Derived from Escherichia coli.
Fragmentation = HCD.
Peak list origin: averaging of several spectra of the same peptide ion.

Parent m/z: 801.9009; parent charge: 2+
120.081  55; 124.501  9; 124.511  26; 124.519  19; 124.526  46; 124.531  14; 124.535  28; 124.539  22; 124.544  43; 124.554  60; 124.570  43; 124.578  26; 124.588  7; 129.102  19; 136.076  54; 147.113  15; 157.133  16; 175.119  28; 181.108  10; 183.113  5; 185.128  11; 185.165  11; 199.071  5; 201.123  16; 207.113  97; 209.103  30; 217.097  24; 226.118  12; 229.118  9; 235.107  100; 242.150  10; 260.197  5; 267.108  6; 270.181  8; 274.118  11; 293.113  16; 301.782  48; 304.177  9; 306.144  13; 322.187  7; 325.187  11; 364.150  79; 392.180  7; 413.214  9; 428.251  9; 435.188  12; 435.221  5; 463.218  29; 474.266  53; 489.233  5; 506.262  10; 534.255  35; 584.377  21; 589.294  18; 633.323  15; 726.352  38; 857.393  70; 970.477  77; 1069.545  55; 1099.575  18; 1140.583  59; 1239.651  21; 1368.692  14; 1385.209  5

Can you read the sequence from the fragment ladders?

Precursor m/z 801.9009, charge 2+, neutral mass 1601.787 Da.

The y ions, taken from the C-terminus, build up from water plus a proton (19.018):
y1 175.119: +156.101 = R
y? 474.266: +299.147 = possibly L/I + W
y? 589.294: +115.028 = D
y? 726.352: +137.058 = H
y? 857.393: +131.041 = M
y? 970.477: +113.084 = L/I
y? 1069.545: +99.068 = V
y? 1140.583: +71.038 = A
y? 1239.651: +99.068 = V
y? 1368.692: +129.041 = E
MH+ - last y ion: 234.10 = possibly A + Y, or F + S, or H + P

b-ion ladder, read starting at the N-terminus, from a single proton (1.007):
b2 235.107: +234.100 = possibly A + Y, or F + S, or H + P
b3 364.150: +129.043 = E
b4 463.218: +99.068 = V
b5 534.255: +71.037 = A
b6 633.323: +99.068 = V

What the steps support is <234.100>EVAVLMHD<299.147>R; they leave the rest open. Each L may be isoleucine.

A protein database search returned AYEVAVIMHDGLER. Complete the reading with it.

Gap 234.100 -> AY (234.100)
Gap 299.147 -> GLE (299.148)
Whole peptide: calculated 1601.787 Da, measured 1601.787.

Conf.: 0.99
Labelled peaks:
y1	175.119
y4	474.266
y5	589.294
y6	726.352
y7	857.393
y8	970.477
y9	1069.545
y10	1140.583
y11	1239.651
y12	1368.692
b2	235.107
b3	364.150
b4	463.218
b5	534.255
b6	633.323
b2-H2O	217.097
a2	207.113
a4	435.221
a5	506.262
int EV-CO	201.123
int EV	229.118
int VAV	270.181
int YE	293.113
int YEV	392.180
imm. Y	136.076